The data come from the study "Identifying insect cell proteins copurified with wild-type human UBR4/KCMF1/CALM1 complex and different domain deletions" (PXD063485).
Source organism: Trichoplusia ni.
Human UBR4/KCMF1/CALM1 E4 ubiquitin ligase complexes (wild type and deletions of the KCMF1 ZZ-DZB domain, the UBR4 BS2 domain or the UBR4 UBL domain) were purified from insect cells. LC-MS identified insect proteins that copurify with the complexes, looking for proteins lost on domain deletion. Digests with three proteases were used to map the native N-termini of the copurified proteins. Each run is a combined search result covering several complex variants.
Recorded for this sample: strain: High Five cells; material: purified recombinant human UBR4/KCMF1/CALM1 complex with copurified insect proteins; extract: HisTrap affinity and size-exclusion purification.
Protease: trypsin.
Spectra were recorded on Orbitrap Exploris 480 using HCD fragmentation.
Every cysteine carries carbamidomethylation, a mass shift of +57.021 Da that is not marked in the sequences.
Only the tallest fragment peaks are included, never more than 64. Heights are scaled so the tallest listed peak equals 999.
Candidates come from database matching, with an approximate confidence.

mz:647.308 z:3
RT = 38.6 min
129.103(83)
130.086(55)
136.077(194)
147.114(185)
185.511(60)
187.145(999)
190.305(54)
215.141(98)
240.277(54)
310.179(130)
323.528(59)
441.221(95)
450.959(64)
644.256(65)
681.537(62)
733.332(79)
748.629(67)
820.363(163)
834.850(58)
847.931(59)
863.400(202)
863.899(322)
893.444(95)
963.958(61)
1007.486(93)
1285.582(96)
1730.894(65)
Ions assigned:
147.114	y1 +K
310.179	y2 +Y
441.221	y3 +M
733.332	y5 +YE
820.363	y6 +S
863.400	y13²⁺
215.141	b2 +TL
893.444	b7
1007.486	b8 +N
129.103	y1-H2O
130.086	y1-NH3
187.145	a2
136.077	imm(Y)
863.899	y13²⁺+i
Likeliest peptide: TLTYREENISYEMYK 99%
Modified residues: none | Calculated mass: 1938.9033 Da | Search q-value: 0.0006 | From protein: Phosphorylase b kinase regulatory subunit (LOC113493277, A0A7E5VFB3) | Position in protein: 701-715 | Protein's organism: Trichoplusia ni | Observed mass: 1938.902 Da | Residues the ladder does not order: T1-L2, T3-E7, Y11-E12